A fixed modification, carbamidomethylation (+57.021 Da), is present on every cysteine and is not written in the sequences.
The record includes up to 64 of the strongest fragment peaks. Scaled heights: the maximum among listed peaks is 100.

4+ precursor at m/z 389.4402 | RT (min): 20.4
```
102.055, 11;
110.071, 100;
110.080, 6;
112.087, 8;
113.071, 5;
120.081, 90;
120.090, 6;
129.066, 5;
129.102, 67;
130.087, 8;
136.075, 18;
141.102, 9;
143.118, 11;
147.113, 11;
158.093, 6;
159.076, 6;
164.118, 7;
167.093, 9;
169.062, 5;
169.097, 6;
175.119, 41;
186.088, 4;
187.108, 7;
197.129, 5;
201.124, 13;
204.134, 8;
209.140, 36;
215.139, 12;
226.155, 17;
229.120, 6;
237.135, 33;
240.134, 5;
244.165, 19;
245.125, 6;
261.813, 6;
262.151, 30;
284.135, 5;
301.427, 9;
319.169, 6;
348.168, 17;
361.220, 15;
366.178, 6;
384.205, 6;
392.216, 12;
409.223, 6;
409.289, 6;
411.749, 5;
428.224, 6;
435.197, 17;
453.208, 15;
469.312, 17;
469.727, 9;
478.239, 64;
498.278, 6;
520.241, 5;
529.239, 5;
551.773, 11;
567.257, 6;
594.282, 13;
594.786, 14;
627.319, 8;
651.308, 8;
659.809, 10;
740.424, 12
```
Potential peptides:
  HVESFGDREHVSR: 0.99
Formula: C65H99N23O22
Theoretical neutral mass: 1553.7335 Da
Cleavages seen: 10 of 12
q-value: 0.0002
Taxon: Equus caballus
Neutral mass: 1553.732 Da
Annotated peaks: 110.071 -> Imm-H, 120.081 -> Imm-F, 478.239 -> y8^2, 175.119 -> y1, 209.140 -> a2, 237.135 -> b2, 262.151 -> y2, 435.197 -> b4-18, 348.168 -> b3-18, 361.220 -> y3, 453.208 -> b4, 201.124 -> int. VE-28, 392.216 -> y6^2, 551.773 -> y9^2, 102.055 -> Imm-E, 659.809 -> y11^2, 469.727 -> y8-17^2, 627.319 -> y5, 112.087 -> Imm-R-17, 187.108 -> int. VS, 261.813 -> y6^3, 366.178 -> b3, 158.093 -> y1-17, 169.097 -> int. VS-18, 498.278 -> y4, 245.125 -> y2-17, 229.120 -> int. VE, 529.239 -> b9^2

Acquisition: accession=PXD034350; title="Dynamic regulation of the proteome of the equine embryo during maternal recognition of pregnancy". The biological source of the sample is Equus caballus. Recorded for this sample: material: embryo (conceptus). The proteins had been digested by trypsin. The instrument in this experiment was Q Exactive HF; ions were fragmented by HCD.